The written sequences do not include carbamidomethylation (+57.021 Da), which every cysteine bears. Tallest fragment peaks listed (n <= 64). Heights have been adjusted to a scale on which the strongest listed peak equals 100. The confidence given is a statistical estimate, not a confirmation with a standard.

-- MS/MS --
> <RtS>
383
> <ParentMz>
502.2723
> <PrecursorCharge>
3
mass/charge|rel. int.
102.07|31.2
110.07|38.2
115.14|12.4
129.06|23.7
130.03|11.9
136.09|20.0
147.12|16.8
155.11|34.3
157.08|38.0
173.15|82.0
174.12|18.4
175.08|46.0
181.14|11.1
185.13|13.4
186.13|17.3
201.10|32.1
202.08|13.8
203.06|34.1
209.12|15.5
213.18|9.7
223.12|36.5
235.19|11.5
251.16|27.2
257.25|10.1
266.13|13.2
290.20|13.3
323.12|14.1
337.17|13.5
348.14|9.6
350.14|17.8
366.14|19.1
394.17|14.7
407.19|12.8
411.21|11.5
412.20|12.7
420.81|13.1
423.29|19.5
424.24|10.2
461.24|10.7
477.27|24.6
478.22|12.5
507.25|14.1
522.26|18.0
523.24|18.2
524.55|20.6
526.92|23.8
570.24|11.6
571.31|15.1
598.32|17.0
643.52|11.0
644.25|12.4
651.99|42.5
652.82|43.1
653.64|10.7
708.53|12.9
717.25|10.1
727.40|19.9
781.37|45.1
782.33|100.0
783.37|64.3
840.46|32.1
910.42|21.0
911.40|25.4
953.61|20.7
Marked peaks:
147.12 y1 +K
461.24 y4 +SVK
598.32 y5 +H
727.40 y6 +E
840.46 y7 +L
420.81 y7++
953.61 y8 +L
477.27 y8++
526.92 y9++ +V
651.99 y11++ +SY
203.06 b2 +SD
290.20 b3 +S
523.24 b9++
257.25 y2-H2O
185.13 b2-H2O
175.08 a2
110.07 imm(H)
136.09 imm(Y)
ID: SDSYVLLEHSVKK (99%)
Modified residues: none; Molecular formula: C67H109N17O22; Monoisotopic mass: 1503.7933 Da; Precursor error: +1.2 ppm; Intensity explained: 28%; Bonds covered: 9 of 12; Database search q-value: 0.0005; Precursor neutral mass: 1503.795 Da

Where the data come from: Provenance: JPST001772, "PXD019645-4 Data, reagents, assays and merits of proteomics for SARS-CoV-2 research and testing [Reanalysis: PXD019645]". The peptides result from digestion with trypsin. MS/MS acquired on Orbitrap Fusion Lumos. Fragments were measured at unit resolution, so match them within 0.5 m/z.